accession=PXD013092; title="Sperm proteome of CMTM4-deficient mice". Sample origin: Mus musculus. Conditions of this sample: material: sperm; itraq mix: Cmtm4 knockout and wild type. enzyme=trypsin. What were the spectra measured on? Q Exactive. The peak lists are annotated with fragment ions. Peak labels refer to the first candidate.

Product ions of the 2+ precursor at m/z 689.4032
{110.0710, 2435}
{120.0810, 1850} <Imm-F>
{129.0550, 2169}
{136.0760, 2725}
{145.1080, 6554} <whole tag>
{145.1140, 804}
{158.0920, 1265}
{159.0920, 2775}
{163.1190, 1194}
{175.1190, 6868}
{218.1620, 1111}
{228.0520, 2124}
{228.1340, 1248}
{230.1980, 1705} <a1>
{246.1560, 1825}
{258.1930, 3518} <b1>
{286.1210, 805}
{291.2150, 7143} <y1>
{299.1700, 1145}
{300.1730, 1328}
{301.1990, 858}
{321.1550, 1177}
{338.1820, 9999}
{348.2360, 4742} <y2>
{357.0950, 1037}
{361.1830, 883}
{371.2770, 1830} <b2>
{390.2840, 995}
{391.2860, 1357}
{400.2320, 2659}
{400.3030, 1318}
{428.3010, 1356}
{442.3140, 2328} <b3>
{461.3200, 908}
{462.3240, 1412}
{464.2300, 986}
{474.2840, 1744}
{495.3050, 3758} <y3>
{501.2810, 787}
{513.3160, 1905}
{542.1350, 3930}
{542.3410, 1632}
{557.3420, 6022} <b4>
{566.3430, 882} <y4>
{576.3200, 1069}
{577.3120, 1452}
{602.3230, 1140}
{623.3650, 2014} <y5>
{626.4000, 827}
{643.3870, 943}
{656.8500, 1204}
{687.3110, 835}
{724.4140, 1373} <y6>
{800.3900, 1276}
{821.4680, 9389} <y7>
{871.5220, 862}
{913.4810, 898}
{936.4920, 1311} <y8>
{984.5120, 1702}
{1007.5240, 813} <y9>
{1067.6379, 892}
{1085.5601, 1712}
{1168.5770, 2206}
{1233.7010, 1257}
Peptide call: (+144.10)-LLADPTGAFGK(+144.10)
Certainty: 0.99
PTMs: an iTRAQ 4-plex tag on the N-terminus and an iTRAQ 4-plex tag on K11
Error: +0.8 ppm
Matched intensity: 40%
Bonds covered: 10 of 10
Protein: Peroxiredoxin-5, mitochondrial (Prdx5, P99029)
Residues: 145-155
Protein's organism: Mus musculus
Observed mass: 1376.792 Da
Order taken from the database: none